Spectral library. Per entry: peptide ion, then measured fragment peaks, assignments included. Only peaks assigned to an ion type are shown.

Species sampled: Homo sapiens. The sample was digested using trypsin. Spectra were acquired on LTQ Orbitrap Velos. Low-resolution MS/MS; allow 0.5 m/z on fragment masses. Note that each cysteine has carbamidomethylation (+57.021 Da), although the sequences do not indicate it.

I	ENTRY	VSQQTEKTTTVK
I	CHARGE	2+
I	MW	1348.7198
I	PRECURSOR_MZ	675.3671
MZ	INTENSITY	annotation
246.09	40	y2
448.36	35	y4
527.09	43	b5-17
531.32	71	y5-18
549.32	115	y5
582.15	127	y10(2+)
625.73	408	y11(2+)
666.58	999	p-18(2+)
806.50	67	y7
907.34	135	y8
1035.56	88	y9
1086.62	53	b10-18
1185.50	58	b11-18
1203.33	87	b11
Probability correct: 0.99

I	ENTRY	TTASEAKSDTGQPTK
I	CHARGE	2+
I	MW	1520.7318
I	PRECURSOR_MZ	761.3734
MZ	INTENSITY	annotation
345.19	352	y3
543.29	156	b6-18
624.73	296	y12(2+)
631.23	486	y6
660.50	706	y13(2+)
671.16	267	b7-18
746.25	999	y7
752.44	561	p-18(2+)
833.35	764	y8
891.56	637	b9
961.30	716	y9
962.39	383	y9 iso1
1161.59	955	y11
1375.74	366	b14
Probability correct: 0.99

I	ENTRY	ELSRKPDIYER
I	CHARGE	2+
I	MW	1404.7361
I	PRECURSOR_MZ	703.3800
MZ	INTENSITY	annotation
486.34	43	b4
580.32	737	y4
581.32	151	y4 iso1
638.80	193	y10(2+)
694.27	999	p-18(2+)
792.28	79	y6
793.33	30	y6 iso1
808.38	164	b7-18
826.33	582	b7
827.36	163	b7 iso1
903.37	23	y7-17
920.43	101	y7
1213.51	71	b10-18
1231.55	117	b10
1232.54	61	b10 iso1
Probability correct: 0.99